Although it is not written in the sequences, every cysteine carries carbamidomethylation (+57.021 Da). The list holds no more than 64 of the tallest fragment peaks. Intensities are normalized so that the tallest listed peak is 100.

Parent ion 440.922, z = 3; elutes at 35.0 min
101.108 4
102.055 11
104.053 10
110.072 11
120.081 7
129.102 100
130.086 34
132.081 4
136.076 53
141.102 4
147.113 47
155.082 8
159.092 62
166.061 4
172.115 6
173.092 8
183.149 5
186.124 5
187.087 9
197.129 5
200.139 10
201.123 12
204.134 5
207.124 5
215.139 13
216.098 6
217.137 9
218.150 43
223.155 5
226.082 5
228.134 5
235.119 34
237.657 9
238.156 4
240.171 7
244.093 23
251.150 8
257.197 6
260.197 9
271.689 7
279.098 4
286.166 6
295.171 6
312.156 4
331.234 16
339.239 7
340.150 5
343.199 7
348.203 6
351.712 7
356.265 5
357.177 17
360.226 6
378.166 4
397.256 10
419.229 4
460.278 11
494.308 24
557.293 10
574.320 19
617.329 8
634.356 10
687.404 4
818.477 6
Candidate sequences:
  KKVYDLNEIAK - high, 99%
Mods: none
Calculated monoisotopic mass: 1319.7449 Da
Intensity explained: 58%
Cleavages seen: 8 of 10
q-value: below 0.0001
Order taken from the database: Y4-D5
Peak identities:
101.108 4 a1
102.055 11 imm E
104.053 10 ?
110.072 11 ?
120.081 7 ?
129.102 100 b2²⁺
130.086 34 y1-NH3
132.081 4 ?
136.076 53 imm Y
141.102 4 ?
147.113 47 y1
155.082 8 ?
159.092 62 ?
166.061 4 ?
172.115 6 ?
173.092 8 ?
183.149 5 ?
186.124 5 ?
187.087 9 ?
197.129 5 ?
200.139 10 y2-H2O
201.123 12 y2-NH3
204.134 5 ?
207.124 5 ?
215.139 13 ?
216.098 6 internal-NE-CO
217.137 9 ?
218.150 43 y2
223.155 5 ?
226.082 5 internal-NE-H2O
228.134 5 internal-LN
235.119 34 ?
237.657 9 ?
238.156 4 ?
240.171 7 b2-NH3
244.093 23 internal-NE
251.150 8 ?
257.197 6 b2
260.197 9 ?
271.689 7 ?
279.098 4 internal-YD
286.166 6 ?
295.171 6 ?
312.156 4 ?
331.234 16 y3
339.239 7 b3-NH3
340.150 5 ?
343.199 7 ?
348.203 6 ?
351.712 7 ?
356.265 5 b3
357.177 17 internal-LNE
360.226 6 ?
378.166 4 internal-VYD
397.256 10 ?
419.229 4 ?
460.278 11 y4
494.308 24 ?
557.293 10 y5-NH3
574.320 19 y5
617.329 8 b5-NH3
634.356 10 b5
687.404 4 y6
818.477 6 ?

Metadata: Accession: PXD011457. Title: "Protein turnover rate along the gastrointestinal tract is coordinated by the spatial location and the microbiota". The sample originates from Mus musculus. The sample: fraction: SAX fraction pH 11. Digestion of the proteins employed trypsin. Fragmentation type: HCD.